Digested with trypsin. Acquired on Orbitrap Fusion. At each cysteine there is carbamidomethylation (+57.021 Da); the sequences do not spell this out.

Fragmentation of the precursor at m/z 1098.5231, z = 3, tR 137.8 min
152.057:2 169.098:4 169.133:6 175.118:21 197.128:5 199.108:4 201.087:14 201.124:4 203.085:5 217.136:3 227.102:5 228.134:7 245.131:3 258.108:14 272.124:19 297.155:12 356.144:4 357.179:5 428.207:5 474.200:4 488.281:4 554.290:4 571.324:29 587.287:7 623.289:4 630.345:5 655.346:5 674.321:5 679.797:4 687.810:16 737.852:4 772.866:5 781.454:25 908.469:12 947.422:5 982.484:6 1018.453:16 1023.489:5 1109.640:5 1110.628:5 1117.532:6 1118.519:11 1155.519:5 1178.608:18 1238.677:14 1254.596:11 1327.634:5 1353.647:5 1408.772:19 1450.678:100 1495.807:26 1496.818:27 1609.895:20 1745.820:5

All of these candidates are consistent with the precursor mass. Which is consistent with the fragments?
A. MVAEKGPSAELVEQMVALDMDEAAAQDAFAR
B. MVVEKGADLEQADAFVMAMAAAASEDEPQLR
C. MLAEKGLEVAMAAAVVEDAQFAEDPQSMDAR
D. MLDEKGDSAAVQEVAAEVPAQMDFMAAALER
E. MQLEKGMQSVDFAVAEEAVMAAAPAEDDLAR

D, which is MLDEKGDSAAVQEVAAEVPAQMDFMAAALER. Matches (b and y ions) = 1 for A, 1 for B, 2 for C, 15 for D and 2 for E.

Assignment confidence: 99%
Interpreted peaks: 1450.678 = y13; 175.118 = y1; 272.124 = int(AAE); 687.810 = b13^2; 1018.453 = b10; 297.155 = int(PAQ); 908.469 = y8; 1117.532 = b11; 357.179 = int(VQE); 772.866 = b15^2; 1353.647 = y12; 947.422 = b9; 1023.489 = y9; 630.345 = y6; 674.321 = b6; 623.289 = b12^2; 488.281 = y4; 217.136 = a2; 245.131 = b2